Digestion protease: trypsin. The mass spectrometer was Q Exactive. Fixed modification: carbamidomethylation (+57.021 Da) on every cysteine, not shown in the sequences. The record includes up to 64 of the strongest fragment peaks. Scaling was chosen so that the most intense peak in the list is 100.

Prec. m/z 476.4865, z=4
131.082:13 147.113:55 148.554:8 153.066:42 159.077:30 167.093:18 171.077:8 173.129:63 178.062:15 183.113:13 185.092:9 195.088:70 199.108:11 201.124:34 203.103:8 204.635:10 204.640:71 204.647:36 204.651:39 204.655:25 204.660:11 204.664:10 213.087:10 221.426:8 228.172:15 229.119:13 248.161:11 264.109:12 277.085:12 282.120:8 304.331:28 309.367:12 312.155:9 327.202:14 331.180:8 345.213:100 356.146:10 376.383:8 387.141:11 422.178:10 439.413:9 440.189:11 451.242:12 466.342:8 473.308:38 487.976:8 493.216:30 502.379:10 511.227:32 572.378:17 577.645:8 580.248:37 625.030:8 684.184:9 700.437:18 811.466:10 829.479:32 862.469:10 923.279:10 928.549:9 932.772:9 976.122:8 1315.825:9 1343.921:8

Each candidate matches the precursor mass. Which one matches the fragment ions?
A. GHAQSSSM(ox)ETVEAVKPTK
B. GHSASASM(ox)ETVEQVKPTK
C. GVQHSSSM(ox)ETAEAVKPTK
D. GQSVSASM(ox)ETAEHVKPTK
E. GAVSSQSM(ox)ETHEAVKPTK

B (GHSASASM(ox)ETVEQVKPTK).

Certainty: secure
Annotation:
internal SA-CO 131.082
y1 147.113
internal SA 159.077
a2 167.093
internal TV-CO 173.129
internal TV-H2O 183.113
b2 195.088
internal PT 199.108
internal TV 201.124
internal VK 228.172
internal VE 229.119
y2 248.161
b3-H2O 264.109
internal M(ox)E 277.085
b3 282.120
y3-H2O 327.202
y3 345.213
b5-H2O 422.178
b5 440.189
y4 473.308
b6-H2O 493.216
b6 511.227
y5 572.378
b7-H2O 580.248
y6 700.437
y7-H2O 811.466
y7 829.479
y8 928.549